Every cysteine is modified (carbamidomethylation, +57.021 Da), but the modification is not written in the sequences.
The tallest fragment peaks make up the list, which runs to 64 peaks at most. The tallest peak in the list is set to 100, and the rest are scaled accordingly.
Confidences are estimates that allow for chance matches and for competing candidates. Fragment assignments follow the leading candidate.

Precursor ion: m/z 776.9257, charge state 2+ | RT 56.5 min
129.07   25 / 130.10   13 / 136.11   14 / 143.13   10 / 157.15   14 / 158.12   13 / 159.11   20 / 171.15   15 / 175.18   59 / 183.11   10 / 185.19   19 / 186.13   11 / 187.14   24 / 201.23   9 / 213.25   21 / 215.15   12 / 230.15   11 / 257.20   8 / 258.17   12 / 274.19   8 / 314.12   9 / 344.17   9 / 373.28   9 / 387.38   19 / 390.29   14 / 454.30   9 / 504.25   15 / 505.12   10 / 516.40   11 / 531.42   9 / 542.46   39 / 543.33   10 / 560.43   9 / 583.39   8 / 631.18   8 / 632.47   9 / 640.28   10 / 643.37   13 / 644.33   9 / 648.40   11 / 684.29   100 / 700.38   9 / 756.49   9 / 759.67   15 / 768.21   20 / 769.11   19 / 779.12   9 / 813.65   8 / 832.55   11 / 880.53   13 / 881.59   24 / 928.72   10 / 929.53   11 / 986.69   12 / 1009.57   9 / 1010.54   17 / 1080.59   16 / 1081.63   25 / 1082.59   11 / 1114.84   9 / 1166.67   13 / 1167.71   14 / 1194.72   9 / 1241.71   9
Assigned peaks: 175.18: y1 +R; 274.19: y2 +V; 387.38: y3 +L; 516.40: y4 +E; 700.38: y6 +AL; 813.65: y7 +L; 542.46: y9(2+) +RN; 648.40: y11(2+) +PD; 684.29: y12(2+) +A; 187.14: b2 +GE; 258.17: b3 +A; 1166.67: b11; 157.15: y1-H2O; 257.20: y2-NH3; 159.11: a2; 230.15: a3; 768.21: precursor-H2O(2+)
Suggested sequence: GEAPDRNLALELVR
Match confidence: high, 99%
Modified residues: none; Chemical formula: C66H113N21O22; Calculated mass: 1551.8369 Da; Precursor mass error: -0.0 ppm; Intensity explained: 40%; Backbone bonds with an ion: 9 of 13; From protein: Fructose-1,6-bisphosphatase (glpX, I7FJN7); Protein positions: 25-38; Species: Mycolicibacterium smegmatis; Neutral mass: 1551.837 Da

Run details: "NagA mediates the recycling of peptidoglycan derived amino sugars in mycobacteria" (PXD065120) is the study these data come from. Material from Mycolicibacterium smegmatis was analysed. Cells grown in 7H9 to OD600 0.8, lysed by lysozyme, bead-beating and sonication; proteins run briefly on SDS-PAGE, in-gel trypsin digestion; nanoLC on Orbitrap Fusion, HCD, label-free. The proteins underwent trypsin digestion. The instrument was Orbitrap Fusion. MS2 resolution: low (0.5 m/z tolerance).